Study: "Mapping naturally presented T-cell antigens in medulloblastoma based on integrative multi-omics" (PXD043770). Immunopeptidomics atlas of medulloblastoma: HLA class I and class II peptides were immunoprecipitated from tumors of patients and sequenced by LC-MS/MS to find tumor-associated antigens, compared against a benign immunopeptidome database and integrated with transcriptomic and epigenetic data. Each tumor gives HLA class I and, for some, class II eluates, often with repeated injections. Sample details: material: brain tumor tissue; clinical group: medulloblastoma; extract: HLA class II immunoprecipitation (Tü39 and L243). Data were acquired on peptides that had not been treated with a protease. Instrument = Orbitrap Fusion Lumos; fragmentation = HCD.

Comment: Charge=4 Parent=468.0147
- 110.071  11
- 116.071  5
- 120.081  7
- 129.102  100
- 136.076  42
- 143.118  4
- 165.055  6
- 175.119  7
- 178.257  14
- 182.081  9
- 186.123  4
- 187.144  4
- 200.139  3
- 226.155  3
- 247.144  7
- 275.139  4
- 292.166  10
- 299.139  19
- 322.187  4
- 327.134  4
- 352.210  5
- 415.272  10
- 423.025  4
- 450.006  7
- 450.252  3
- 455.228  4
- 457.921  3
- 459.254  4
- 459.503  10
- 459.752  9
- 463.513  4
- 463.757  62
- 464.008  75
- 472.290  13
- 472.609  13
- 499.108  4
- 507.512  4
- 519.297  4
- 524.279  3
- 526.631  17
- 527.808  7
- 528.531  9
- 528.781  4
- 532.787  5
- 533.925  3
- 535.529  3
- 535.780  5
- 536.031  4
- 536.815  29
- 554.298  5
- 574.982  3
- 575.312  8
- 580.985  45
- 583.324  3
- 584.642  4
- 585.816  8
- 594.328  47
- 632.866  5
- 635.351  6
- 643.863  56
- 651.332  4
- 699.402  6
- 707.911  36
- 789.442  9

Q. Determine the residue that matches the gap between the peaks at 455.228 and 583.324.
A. A residue mass of 128.095, that of lysine (K), matches the observed gap of 128.096.

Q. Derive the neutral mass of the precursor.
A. Neutral mass = 4 × (m/z − 1.00728) = 1868.030 Da.

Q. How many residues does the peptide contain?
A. 15 residues.

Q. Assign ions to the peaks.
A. 175.119 y1 +R | 415.272 y7(2+) | 472.290 y8(2+) +N | 536.815 y9(2+) +E | 594.328 y10(2+) +D | 643.863 y11(2+) +V | 707.911 y12(2+) +K | 789.442 y13(2+) +Y | 526.631 y13(3+) | 580.985 y14(3+) +Y | 292.166 b2 +KY | 455.228 b3 +Y | 583.324 b4 +K | 527.808 y9-H2O(2+) | 585.816 y10-NH3(2+) | 635.351 y11-NH3(2+) | 699.402 y12-NH3(2+) | 275.139 b2-NH3 | 463.513 precursor-H2O(4+) | 463.757 precursor-NH3(4+) | 186.123 int GK | 299.139 int YY-CO | 327.134 int YY | 554.298 int YYKV | 136.076 Y immonium | 464.008 precursor-NH3(4+) iso1

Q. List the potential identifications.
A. KYYKVDENGKISRLR
Confidence in the match: almost certain
Other contenders: none close

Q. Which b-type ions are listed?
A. b2, b3 and b4.

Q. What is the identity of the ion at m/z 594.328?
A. For m/z 594.328, the assignment is y10(2+): the last 10 residues (DENGKISRLR), charge 2+.

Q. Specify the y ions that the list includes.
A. y1, y7, y8, y9, y10, y11, y12, y13 and y14.

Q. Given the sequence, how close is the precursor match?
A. The m/z should be 468.0140 in theory, so the error is +1.5 ppm.